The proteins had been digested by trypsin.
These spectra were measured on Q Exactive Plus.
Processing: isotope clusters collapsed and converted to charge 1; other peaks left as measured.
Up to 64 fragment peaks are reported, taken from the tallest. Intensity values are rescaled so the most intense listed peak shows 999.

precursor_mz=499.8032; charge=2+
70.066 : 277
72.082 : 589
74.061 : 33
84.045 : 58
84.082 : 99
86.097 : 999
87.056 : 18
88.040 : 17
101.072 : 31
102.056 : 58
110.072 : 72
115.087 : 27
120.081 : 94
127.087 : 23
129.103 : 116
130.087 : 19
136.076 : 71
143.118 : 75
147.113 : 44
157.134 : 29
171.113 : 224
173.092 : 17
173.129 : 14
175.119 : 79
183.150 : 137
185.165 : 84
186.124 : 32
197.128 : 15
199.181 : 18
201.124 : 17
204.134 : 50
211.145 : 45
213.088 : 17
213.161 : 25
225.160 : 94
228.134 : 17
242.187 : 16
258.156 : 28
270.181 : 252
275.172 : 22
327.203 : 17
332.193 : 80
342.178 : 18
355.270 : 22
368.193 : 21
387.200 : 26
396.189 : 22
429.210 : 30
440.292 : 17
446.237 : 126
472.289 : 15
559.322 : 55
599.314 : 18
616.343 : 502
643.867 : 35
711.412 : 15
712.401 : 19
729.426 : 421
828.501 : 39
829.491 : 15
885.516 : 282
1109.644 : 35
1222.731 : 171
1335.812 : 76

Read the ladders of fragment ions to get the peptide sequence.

Neutral precursor mass: 997.592 Da, from m/z 499.8032 at charge 2+.

Beginning at water plus a proton (19.018), read the y ions from the C-terminus:
y1 147.113: +128.095 = K
y2 204.134: +57.021 = G
y3 275.172: +71.038 = A
y4 332.193: +57.021 = G
y5 446.237: +114.044 = N
y6 559.322: +113.085 = L/I
y7 616.343: +57.021 = G
y8 729.426: +113.083 = L/I
y9 828.501: +99.075 = V
y10 885.516: +57.015 = G
Delta (MH+ - last y): 113.08 = L/I

b ladder, starting at 1.007 for a proton, read from the N-terminus:
b2 171.113: +170.106 = a gap consistent with A + V, or G + L/I
b3 270.181: +99.068 = V
b5 440.292: +170.111 = a gap consistent with A + V, or G + L/I

The spectrum matches IGVLGLNGAGK, whose calculated mass is 997.592 Da. Telling L from I takes more than these masses.

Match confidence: confident, 99%
Fragment annotation: 86.097 imm. L/I, 72.082 imm. V, 616.343 y(7), 729.426 y(8), 885.516 y(10), 270.181 b(3), 171.113 b(2), 446.237 y(5), 129.103 y(1)-H2O, 84.082 imm. K-NH3, 185.165 int. VL-CO, 332.193 y(4), 143.118 a(2), 559.322 y(6), 204.134 y(2), 147.113 y(1), 828.501 y(9), 186.124 y(2)-H2O, 429.210 y(5)-NH3, 213.161 int. VL, 275.172 y(3), 712.401 y(8)-NH3, 130.087 y(1)-NH3, 599.314 y(7)-NH3, 87.056 imm. N, 342.178 int. GLNG, 327.203 int. GVLG, 440.292 b(5), 228.134 int. LN, 242.187 a(3)